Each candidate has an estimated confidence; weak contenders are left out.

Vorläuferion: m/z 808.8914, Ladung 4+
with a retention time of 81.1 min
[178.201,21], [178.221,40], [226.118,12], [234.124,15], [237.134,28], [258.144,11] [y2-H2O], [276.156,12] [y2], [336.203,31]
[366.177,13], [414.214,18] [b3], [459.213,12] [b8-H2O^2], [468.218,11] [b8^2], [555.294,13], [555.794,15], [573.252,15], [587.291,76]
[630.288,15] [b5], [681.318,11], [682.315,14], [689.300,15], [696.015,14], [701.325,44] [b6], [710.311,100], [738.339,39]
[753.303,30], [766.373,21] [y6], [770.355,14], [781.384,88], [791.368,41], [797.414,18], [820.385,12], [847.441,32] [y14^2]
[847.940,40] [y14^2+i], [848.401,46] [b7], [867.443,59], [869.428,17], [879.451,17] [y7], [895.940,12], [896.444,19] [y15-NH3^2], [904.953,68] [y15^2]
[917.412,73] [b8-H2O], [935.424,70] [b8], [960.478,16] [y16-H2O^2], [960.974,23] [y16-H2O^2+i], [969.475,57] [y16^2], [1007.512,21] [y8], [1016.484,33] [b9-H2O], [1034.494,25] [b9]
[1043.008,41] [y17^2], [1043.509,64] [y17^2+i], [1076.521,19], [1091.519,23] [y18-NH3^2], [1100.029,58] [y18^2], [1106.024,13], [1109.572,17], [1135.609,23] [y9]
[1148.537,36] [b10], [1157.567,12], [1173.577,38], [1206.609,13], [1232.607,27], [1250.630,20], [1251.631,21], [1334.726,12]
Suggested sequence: LYHSEAFSVNFEDTEEAKKQINNYVEK
Confidence: 0.99
Lower-ranked matches: -
Modified residues: none; Formula: C144H214N36O49; Monoisotopic mass: 3231.5360 Da; Precursor mass error: +0.1 ppm; Matched intensity: 49%; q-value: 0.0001; Order taken from the database: L1-H3, S4-E5, T14-K18, N22-V25, E26-K27
Probably mixed in: DHLHGPPLPQGTPPLLPM[Oxidation]SC[Carbamidomethyl]SR [z=3] - b3 366.177, y6 753.303, b8 867.443, y9 1076.521, y10 1173.577, b12 1250.630

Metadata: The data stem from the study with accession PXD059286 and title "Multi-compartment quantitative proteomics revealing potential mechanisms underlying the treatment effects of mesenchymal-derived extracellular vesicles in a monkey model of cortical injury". Source species: Macaca mulatta. The peptides come from proteins digested with trypsin. MS/MS on Orbitrap Fusion Lumos, fragmentation by HCD.